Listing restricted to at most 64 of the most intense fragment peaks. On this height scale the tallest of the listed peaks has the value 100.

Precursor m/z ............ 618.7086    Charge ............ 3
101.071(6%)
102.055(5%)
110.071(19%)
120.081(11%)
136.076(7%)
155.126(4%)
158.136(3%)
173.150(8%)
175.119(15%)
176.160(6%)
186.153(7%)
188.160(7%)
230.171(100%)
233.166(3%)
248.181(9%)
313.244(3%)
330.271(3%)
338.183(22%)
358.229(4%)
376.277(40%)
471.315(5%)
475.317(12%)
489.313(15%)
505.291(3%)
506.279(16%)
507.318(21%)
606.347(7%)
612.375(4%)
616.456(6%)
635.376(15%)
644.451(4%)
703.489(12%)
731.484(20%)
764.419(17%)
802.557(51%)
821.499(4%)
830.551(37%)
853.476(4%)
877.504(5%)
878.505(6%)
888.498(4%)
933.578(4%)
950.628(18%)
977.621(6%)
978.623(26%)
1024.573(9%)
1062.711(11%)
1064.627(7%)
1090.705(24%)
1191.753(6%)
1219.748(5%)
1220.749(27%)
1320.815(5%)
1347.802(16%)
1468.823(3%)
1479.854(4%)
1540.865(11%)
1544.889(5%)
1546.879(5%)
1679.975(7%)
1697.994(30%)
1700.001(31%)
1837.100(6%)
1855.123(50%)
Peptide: [+229.1629]-GK[+229.1629]SVFLEQMK[+229.1629] [0.99]
PTMs: a TMT 6/10/11-plex tag on the N-terminus, a TMT 6/10/11-plex tag on K2 and a TMT 6/10/11-plex tag on K10
Mass error: -0.7 ppm
Share of listed intensity explained: 51%
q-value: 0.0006
From protein: eIF5-mimic protein 2 (BZW1, Q7L1Q6)
Taxon: Homo sapiens
Neutral mass: 1853.104 Da
Residues the ladder does not order: G1-K2
Marked peaks: 101.071 [immonium Q] | 102.055 [immonium E] | 120.081 [immonium F] | 230.171 [tag ion] | 376.277 [y1] | 489.313 [b5^2+] | 507.318 [y2] | 616.456 [a2] | 635.376 [y3] | 644.451 [b2] | 703.489 [a3] | 731.484 [b3] | 764.419 [y4] | 802.557 [a4] | 830.551 [b4] | 877.504 [y5] | 977.621 [b5] | 1024.573 [y6] | 1062.711 [a6] | 1090.705 [b6] | 1191.753 [a7] | 1219.748 [b7] | 1347.802 [b8]

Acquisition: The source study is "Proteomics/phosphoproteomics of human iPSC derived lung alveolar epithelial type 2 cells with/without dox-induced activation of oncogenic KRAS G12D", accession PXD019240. Sample from Homo sapiens. Sample conditions: strain: iPSC line with NKX2-1 GFP and SFTPC tdTomato reporters; material: iPSC-derived alveolar epithelial type 2 cells; genotype: doxycycline-inducible KRAS G12D in AAVS1; extract: whole proteome; tmt mix: doxycycline vs vehicle. The peptides result from digestion with trypsin. Recorded on Q Exactive HF-X. Where isotope peaks gave a fragment's charge, it was converted to its singly charged m/z.